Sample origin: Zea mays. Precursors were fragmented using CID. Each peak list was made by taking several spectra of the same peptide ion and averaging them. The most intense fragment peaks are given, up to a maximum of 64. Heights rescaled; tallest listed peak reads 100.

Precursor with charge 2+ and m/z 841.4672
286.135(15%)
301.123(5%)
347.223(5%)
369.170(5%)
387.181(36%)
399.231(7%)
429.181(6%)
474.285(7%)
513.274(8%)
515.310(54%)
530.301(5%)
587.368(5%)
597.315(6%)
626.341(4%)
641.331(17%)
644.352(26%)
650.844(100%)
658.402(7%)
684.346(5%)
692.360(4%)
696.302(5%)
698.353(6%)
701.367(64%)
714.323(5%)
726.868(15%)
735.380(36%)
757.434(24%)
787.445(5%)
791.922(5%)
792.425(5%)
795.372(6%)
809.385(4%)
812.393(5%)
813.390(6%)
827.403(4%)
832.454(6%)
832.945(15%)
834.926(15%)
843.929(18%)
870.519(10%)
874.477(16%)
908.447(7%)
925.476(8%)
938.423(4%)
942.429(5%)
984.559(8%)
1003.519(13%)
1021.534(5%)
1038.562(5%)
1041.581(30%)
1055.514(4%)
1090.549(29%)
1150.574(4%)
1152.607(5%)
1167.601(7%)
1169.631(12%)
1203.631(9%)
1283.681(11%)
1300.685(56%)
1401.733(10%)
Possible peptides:
#1 VIWNQGNLLEPASLK 0.99
PTMs: none
Chemical formula: C77H124N20O22
Explained intensity: 44%
Order not fixed by the main ion series: P11-A12, S13-K15
Fragment annotation: y(3) 347.22 | y(5) 515.31 | y(6) 644.35 | y(7) 757.43 | y(8) 870.52 | y(9) 984.56 | y(10) 1041.58 | y(11) 1169.63 | y(12) 1283.68 | y(13)^2 735.38 | y(14)^2 791.92 | b(3) 399.23 | b(4) 513.27 | b(5) 641.33 | b(6) 698.35 | b(7) 812.39 | b(8) 925.48 | b(9) 1038.56 | b(10) 1167.60 | y(6)-18 626.34 | y(11)-17 1152.61 | y(13)-17^2 726.87 | b(7)-17 795.37 | b(8)-17 908.45 | b(9)-17 1021.53 | b(10)-17 1150.57 | p-18^2 832.45 | p-17^2 832.95 | int WN 301.12 | int WNQ 429.18 | y(14)^2 M+1 792.43